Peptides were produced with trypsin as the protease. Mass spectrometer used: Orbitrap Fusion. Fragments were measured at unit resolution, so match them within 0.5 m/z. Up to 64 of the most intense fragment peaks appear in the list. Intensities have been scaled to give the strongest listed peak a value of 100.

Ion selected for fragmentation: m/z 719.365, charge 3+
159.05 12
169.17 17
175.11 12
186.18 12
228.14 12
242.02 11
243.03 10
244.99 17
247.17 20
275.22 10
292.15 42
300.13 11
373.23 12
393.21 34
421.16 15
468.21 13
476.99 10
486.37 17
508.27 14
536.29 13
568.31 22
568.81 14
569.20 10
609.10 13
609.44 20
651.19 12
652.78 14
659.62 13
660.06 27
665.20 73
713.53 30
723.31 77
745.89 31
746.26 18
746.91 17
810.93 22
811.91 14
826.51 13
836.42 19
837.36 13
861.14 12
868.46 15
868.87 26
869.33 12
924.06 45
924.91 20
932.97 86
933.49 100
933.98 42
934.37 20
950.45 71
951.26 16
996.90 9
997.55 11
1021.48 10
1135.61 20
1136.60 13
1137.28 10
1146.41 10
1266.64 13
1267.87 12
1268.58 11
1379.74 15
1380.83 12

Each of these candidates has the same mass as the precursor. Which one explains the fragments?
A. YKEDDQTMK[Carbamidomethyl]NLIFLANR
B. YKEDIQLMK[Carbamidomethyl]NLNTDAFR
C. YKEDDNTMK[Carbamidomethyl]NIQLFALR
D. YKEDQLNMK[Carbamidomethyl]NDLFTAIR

B.

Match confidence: 0.90
Peak assignments:
mz,ion
932.97,y15^2
723.31,y6
665.20,y16^3
950.45,y8
924.06,y15-18^2
292.15,b2
393.21,y3
713.53,parent-18^3
568.31,y9^2
810.93,y13^2
1135.61,y9
836.42,y7
951.26,y8 iso1
868.46,y14^2
421.16,b3
1379.74,y11
508.27,y4
1136.60,y9 iso1
1266.64,y10
536.29,b4
175.11,y1
1380.83,y11 iso1
275.22,b2-17
1021.48,b8
996.90,y16^2